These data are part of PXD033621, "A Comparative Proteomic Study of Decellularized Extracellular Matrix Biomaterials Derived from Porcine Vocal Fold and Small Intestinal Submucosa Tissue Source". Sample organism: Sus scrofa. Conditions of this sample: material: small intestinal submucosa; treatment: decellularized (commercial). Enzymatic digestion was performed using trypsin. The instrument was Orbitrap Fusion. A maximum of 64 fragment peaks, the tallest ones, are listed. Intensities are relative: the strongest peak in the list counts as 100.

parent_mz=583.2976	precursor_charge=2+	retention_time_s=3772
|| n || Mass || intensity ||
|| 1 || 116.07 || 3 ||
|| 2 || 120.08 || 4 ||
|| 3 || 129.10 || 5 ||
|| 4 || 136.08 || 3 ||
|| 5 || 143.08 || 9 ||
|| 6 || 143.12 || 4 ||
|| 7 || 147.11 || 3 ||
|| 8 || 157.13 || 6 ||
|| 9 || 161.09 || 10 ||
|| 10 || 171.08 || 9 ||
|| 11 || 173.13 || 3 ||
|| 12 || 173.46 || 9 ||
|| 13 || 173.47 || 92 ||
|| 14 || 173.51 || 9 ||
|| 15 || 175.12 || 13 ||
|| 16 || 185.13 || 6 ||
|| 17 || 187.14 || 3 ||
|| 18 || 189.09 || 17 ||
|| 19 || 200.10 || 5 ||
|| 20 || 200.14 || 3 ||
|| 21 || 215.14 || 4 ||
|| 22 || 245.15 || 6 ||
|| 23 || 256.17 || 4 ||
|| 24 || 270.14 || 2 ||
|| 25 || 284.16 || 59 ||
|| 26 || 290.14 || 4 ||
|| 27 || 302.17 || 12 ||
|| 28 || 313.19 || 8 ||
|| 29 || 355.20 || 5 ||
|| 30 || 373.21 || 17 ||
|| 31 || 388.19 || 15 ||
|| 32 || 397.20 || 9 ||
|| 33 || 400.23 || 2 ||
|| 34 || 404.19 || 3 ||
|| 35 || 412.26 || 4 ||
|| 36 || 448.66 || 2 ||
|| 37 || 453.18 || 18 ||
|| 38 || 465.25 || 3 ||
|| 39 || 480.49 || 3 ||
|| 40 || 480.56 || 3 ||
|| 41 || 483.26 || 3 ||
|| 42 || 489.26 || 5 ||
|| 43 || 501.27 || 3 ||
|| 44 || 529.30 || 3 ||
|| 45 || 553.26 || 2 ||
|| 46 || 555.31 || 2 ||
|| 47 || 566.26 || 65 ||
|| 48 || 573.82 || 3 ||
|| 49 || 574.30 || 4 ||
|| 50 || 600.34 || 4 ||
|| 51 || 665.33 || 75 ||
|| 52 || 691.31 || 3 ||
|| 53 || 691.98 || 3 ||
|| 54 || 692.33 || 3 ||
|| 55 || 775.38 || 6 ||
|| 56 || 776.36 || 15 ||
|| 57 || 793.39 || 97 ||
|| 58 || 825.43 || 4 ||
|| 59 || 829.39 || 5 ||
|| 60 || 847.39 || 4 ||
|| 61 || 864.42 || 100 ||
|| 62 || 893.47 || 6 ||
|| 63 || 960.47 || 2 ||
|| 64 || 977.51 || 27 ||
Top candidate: STLAQVIM[+31.9898]DR
ID confidence: 0.90
PTMs: dioxidation on M8 | Molecular formula: C47H84N14O18S | Mass error: -0.2 ppm | Share of listed intensity explained: 74% | Cleavages seen: 8 of 9 | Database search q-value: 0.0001 | Stretches of unproven order: S1-T2
Fragment matches: 157.13 (LA-CO internal), 161.09 (a2), 171.08 (b2-H2O), 175.12 (y1), 185.13 (LA internal), 187.14 (TL-CO internal), 189.09 (b2), 200.10 (AQ internal), 215.14 (TL internal), 284.16 (b3-H2O), 290.14 (y2), 302.17 (b3), 313.19 (LAQ internal), 355.20 (b4-H2O), 373.21 (b4), 388.19 (y6-H2O++), 397.20 (y6++), 412.26 (LAQV internal), 453.18 (y3), 483.26 (b5-H2O), 489.26 (y8++), 501.27 (b5), 566.26 (y4), 600.34 (b6), 665.33 (y5), 775.38 (y6-H2O), 776.36 (y6-NH3), 793.39 (y6), 847.39 (y7-NH3), 864.42 (y7), 977.51 (y8)